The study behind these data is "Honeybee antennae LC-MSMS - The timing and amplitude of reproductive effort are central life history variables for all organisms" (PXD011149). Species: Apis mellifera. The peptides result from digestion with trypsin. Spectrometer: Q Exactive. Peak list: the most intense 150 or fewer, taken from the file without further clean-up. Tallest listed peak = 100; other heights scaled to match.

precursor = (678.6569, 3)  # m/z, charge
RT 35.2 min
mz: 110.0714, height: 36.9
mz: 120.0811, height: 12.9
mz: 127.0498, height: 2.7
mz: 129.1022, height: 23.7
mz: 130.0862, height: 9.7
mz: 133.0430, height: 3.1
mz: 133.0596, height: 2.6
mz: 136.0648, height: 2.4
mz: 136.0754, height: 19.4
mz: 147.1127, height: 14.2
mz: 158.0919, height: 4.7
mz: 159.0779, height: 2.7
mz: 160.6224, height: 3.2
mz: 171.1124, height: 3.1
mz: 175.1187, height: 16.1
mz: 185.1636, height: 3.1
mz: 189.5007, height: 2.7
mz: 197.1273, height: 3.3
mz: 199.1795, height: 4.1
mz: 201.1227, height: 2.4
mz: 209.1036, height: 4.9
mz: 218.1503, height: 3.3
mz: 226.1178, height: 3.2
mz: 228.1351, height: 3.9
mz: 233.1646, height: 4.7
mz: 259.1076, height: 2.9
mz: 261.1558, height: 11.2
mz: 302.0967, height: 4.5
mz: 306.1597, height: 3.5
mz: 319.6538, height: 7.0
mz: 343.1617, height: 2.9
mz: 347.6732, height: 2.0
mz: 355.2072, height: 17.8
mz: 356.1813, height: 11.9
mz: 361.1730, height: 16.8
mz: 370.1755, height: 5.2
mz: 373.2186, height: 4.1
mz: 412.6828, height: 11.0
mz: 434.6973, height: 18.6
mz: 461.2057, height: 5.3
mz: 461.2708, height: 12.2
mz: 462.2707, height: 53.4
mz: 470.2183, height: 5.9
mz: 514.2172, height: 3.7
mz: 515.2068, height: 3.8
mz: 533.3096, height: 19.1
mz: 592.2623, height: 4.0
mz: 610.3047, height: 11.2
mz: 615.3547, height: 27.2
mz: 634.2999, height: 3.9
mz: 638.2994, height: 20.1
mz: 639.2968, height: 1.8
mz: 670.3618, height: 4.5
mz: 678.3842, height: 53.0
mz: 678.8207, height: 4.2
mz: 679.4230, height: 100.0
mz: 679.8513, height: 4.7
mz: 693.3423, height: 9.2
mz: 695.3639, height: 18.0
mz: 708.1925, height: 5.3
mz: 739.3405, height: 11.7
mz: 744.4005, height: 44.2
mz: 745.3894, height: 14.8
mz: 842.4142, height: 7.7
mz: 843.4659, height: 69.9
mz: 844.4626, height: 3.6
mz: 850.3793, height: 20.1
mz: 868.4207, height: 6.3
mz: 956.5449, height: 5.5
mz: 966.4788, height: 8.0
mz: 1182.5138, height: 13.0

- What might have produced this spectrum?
  GTRGEHTEAEGGIYDISNK (prob. 0.99)

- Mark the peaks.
  147.1127 y1 | 261.1558 y2 | 461.2708 y4 | 966.4788 y9 | 159.0779 b2 | 158.0919 b3(2+) | 638.2994 b6 | 319.6538 b6(2+) | 739.3405 b7 | 370.1755 b7(2+) | 434.6973 b8(2+) | 470.2183 b9(2+) | 1182.5138 b12 | 129.1022 y1-H2O | 130.0862 y1-NH3 | 361.1730 b7-H2O(2+) | 850.3793 b8-H2O | 461.2057 b9-H2O(2+) | 610.3047 a6 | 228.1351 int GGI | 110.0714 immonium H | 136.0754 immonium Y | 639.2968 b6 isotope

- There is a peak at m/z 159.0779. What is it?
  The m/z 159.0779 peak is b2, meaning the first 2 residues (GT), charge 1+.